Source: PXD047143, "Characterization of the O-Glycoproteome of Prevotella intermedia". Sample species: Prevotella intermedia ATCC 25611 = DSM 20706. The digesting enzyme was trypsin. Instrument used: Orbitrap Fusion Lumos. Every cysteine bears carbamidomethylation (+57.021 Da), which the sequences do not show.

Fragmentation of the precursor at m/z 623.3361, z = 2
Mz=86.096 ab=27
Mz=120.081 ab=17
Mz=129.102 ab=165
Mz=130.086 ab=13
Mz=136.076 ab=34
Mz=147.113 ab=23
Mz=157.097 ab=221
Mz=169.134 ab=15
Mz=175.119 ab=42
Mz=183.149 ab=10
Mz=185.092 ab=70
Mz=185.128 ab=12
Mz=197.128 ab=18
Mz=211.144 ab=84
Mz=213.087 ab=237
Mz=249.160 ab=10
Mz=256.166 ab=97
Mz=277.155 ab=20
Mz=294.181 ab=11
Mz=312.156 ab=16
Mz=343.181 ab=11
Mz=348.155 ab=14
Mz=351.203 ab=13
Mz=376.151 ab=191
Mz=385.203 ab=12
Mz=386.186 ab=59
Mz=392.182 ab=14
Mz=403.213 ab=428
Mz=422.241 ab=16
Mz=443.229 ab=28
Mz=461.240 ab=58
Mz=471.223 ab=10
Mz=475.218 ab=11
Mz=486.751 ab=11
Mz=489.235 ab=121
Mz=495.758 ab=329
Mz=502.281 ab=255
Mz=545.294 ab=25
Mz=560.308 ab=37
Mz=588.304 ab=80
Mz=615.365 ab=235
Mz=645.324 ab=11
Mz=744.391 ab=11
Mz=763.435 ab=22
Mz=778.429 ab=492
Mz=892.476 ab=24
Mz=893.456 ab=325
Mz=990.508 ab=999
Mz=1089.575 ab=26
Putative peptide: GVVPDYLVPMR
Confidence: secure
Runners-up: none in contention
Modified residues: none
Precursor error: -0.9 ppm
Stretches of unproven order: G1-V2, P9-M10
Labelled peaks: 175.119: y1, 403.213: y3, 502.281: y4, 615.365: y5, 778.429: y6, 893.456: y7, 990.508: y8, 495.758: y8++, 1089.575: y9, 545.294: y9++, 157.097: b2, 256.166: b3, 744.391: b7, 385.203: y3-H2O, 386.186: y3-NH3, 486.751: y8-H2O++, 129.102: a2, 169.134: int(VP-CO), 185.092: int(PD-CO), 197.128: int(VP), 213.087: int(PD), 249.160: int(YL-CO), 277.155: int(YL), 312.156: int(VPD), 376.151: int(PDY), 392.182: int(DYL), 475.218: int(VPDY), 489.235: int(PDYL), 588.304: int(PDYLV), 86.096: immonium L/I, 136.076: immonium Y